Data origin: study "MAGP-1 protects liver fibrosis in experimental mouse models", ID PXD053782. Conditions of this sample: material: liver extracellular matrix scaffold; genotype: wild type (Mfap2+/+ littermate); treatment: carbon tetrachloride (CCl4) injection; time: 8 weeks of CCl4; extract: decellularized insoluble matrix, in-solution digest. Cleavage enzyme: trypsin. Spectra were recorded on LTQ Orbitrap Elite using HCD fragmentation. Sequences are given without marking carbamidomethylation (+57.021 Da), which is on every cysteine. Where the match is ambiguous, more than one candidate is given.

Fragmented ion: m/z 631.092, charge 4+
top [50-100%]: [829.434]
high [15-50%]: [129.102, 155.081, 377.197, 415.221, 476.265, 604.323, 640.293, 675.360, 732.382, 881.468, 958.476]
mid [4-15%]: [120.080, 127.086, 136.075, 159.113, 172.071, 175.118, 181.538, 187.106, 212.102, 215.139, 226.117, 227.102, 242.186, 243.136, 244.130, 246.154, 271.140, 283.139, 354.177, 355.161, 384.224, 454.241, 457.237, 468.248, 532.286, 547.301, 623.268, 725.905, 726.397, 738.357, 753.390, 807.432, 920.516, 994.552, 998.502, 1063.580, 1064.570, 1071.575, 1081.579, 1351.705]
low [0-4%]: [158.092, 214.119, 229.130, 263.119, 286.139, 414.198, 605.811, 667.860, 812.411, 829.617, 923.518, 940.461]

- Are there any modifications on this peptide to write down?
  No, nothing to report.

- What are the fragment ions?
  {"y1 +R": 175.118, "y2 +A": 246.154, "y3 +M": 377.197, "y4 +V": 476.265, "y5 +A": 547.301, "y6 +G": 604.323, "y7 +A": 675.360, "y8 +G": 732.382, "y9 +P": 829.434, "y9^2": 415.221, "y10 +E": 958.476, "y11 +L": 1071.575, "b2 +LK": 242.186, "b8": 881.468, "b9 +I": 994.552, "b10 +S": 1081.579, "b13 +VGN": 1351.705, "b14^2 +V": 725.905, "y1-17": 158.092, "y2-17": 229.130, "y9-17": 812.411, "y10-18": 940.461, "b10-18": 1063.580, "b10-17": 1064.570, "b10-18^2": 532.286, "internal PG-28": 127.086, "internal PG": 155.081, "internal SV-28": 159.113, "internal GN": 172.071, "internal SV": 187.106, "internal NV": 214.119, "internal PGA": 226.117, "internal PE": 227.102, "internal SVG": 244.130, "internal VGN": 271.140, "internal PGAG": 283.139, "internal LGD": 286.139, "internal PGAGA": 354.177, "internal PEQ": 355.161, "internal GNVL": 384.224, "internal QLGD": 414.198, "internal PEQL": 468.248, "internal PEQLGD": 640.293}

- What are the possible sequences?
  LKPEQLGDISVGNVLEPGAGAVMAR [98%]